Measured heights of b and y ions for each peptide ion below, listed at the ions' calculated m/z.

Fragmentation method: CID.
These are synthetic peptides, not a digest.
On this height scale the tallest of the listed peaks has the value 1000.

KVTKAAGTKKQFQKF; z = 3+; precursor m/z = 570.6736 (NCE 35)
211.624 / 15 y3^2
228.171 / 15 b2
294.181 / 62 y2
329.218 / 15 b3
413.235 / 46 y6^2
443.279 / 92 b9^2
457.313 / 31 b4
477.282 / 46 y7^2
507.327 / 123 b10^2
528.350 / 200 b5
556.317 / 31 y9^2
591.835 / 62 y10^2
627.354 / 200 y11^2
644.890 / 77 b12^2
691.401 / 154 y12^2
697.367 / 62 y5
708.920 / 554 b13^2
741.925 / 908 y13^2
757.457 / 15 b8
772.967 / 108 b14^2
791.459 / 1000 y14^2
825.462 / 62 y6
885.552 / 62 b9

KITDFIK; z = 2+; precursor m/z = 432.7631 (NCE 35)
147.113 / 154 y1
242.186 / 51 b2
260.197 / 26 y2
359.710 / 51 b6^2
368.716 / 51 y6^2
407.265 / 564 y3
458.261 / 359 b4
522.292 / 51 y4
605.329 / 77 b5
623.340 / 974 y5
718.413 / 282 b6
736.424 / 1000 y6

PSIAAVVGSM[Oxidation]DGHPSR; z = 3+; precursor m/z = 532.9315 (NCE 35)
175.119 / 45 y1
185.092 / 136 b2
262.151 / 34 y2
277.146 / 57 y5^2
298.176 / 114 b3
334.659 / 23 y6^2
359.204 / 352 y3
369.213 / 193 b4
408.177 / 34 y7^2
440.250 / 170 b5
451.693 / 216 y8^2
480.204 / 648 y9^2
496.263 / 125 y4
539.319 / 114 b6
553.284 / 57 y5
579.272 / 557 y11^2
614.791 / 534 y12^2
619.795 / 114 b13^2
638.387 / 125 b7
650.309 / 977 y13^2
668.311 / 148 y6
695.409 / 34 b8
706.851 / 1000 y14^2
711.838 / 45 b15^2
750.367 / 648 y15^2
815.346 / 11 y7
902.378 / 34 y8
929.476 / 23 b10
959.400 / 80 y9
1044.503 / 23 b11
1058.468 / 23 y10

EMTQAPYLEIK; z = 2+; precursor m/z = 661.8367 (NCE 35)
260.197 / 60 y2
261.090 / 30 b2
362.138 / 290 b3
389.239 / 70 y3
481.271 / 30 y8^2
490.197 / 30 b4
502.324 / 40 y4
531.795 / 230 y9^2
561.234 / 110 b5
762.440 / 1000 y6
833.477 / 480 y7
934.434 / 20 b8
961.535 / 120 y8
1062.583 / 130 y9
1063.476 / 100 b9
1176.561 / 40 b10

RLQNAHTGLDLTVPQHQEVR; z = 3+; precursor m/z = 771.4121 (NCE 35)
274.187 / 50 y2
334.677 / 10 y5^2
403.230 / 20 y3
411.222 / 20 b7^2
439.733 / 30 b8^2
447.233 / 100 y7^2
496.275 / 70 b9^2
512.294 / 20 b4
531.289 / 40 y4
553.789 / 220 b10^2
583.331 / 30 b5
603.833 / 60 y10^2
610.331 / 150 b11^2
660.855 / 100 b12^2
661.347 / 80 y11^2
668.347 / 80 y5
710.389 / 160 b13^2
717.889 / 10 y12^2
720.390 / 80 b6
758.915 / 20 b14^2
796.406 / 30 y6
821.438 / 20 b7
822.944 / 20 b15^2
878.459 / 10 b8
891.474 / 30 b16^2
893.459 / 1000 y7
955.503 / 30 b17^2
991.543 / 10 b9
992.527 / 120 y8
1020.024 / 190 b18^2
1069.559 / 60 b19^2
1078.564 / 10 y19^2
1093.575 / 100 y9
1106.570 / 70 b10
1206.659 / 40 y10
1219.654 / 10 b11
1321.686 / 20 y11
1419.770 / 70 b13

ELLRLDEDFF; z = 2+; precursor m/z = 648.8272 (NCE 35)
243.134 / 70 b2
313.155 / 228 y2
356.218 / 35 b3
370.719 / 70 b6^2
428.182 / 123 y3
435.240 / 53 b7^2
471.222 / 35 y7^2
492.753 / 105 b8^2
512.319 / 158 b4
527.764 / 123 y8^2
557.224 / 351 y4
566.288 / 1000 b9^2
584.306 / 491 y9^2
625.403 / 351 b5
672.251 / 105 y5
740.430 / 140 b6
785.335 / 105 y6
869.473 / 211 b7
941.436 / 88 y7
984.500 / 316 b8
1054.520 / 123 y8
1131.568 / 509 b9
1167.604 / 70 y9

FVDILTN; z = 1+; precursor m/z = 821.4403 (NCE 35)
247.144 / 20 b2
347.193 / 80 y3
362.171 / 250 b3
460.277 / 40 y4
475.255 / 450 b4
575.304 / 70 y5
588.339 / 990 b5
689.387 / 1000 b6

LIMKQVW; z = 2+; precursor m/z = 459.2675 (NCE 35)
205.097 / 270 y1
227.175 / 300 b2
304.166 / 30 y2
346.183 / 20 y5^2
357.223 / 20 b6^2
358.216 / 20 b3
402.725 / 20 y6^2
432.224 / 50 y3
486.311 / 10 b4
560.319 / 90 y4
614.369 / 30 b5
691.360 / 1000 y5
713.438 / 540 b6
804.444 / 20 y6

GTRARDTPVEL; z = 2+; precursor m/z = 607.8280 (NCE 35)
261.145 / 23 y2
271.662 / 23 b5^2
315.178 / 23 b3
329.175 / 161 b6^2
360.213 / 23 y3
379.699 / 57 b7^2
386.215 / 46 b4
415.224 / 11 y7^2
428.225 / 46 b8^2
457.266 / 115 y4
477.759 / 92 b9^2
528.793 / 92 y9^2
542.316 / 701 b5
558.313 / 1000 y5
579.317 / 46 y10^2
657.343 / 598 b6
758.390 / 23 b7
829.441 / 11 y7
900.479 / 57 y8

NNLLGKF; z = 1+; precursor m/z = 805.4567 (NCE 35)
229.093 / 80 b2
294.181 / 70 y2
342.177 / 1000 b3
351.203 / 210 y3
455.261 / 440 b4
464.287 / 240 y4
512.283 / 230 b5
577.371 / 160 y5
640.378 / 160 b6
691.414 / 90 y6

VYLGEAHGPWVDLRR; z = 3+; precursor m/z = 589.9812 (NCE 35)
222.656 / 30 y3^2
263.139 / 120 b2
331.220 / 10 y2
376.223 / 20 b3
444.304 / 10 y3
499.780 / 50 y8^2
559.331 / 10 y4
562.287 / 20 b5
568.310 / 100 y9^2
603.828 / 110 y10^2
605.306 / 20 b11^2
668.349 / 60 y11^2
696.860 / 570 y12^2
753.402 / 1000 y13^2
770.383 / 460 b7
797.412 / 20 b14^2
827.405 / 30 b8
834.934 / 250 y14^2
1324.632 / 10 b12

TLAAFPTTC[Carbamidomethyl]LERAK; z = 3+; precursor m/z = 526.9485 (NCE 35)
187.629 / 90 y3^2
215.139 / 70 b2
286.176 / 20 b3
538.282 / 20 y9^2
611.816 / 30 y10^2
647.335 / 60 y11^2
682.853 / 1000 y12^2
739.395 / 10 y13^2

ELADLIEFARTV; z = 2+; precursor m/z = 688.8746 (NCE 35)
219.134 / 134 y2
243.134 / 60 b2
314.171 / 30 b3
361.695 / 15 y6^2
375.235 / 448 y3
418.237 / 15 y7^2
429.198 / 90 b4
446.272 / 373 y4
474.779 / 15 y8^2
532.293 / 60 y9^2
542.282 / 343 b5
567.811 / 90 y10^2
579.811 / 702 b10^2
593.341 / 567 y5
624.353 / 164 y11^2
630.335 / 955 b11^2
655.366 / 418 b6
722.383 / 1000 y6
784.409 / 239 b7
835.467 / 463 y7
931.477 / 179 b8
948.551 / 104 y8
1002.514 / 358 b9
1063.578 / 119 y9
1134.615 / 119 y10
1158.615 / 522 b10
1259.663 / 30 b11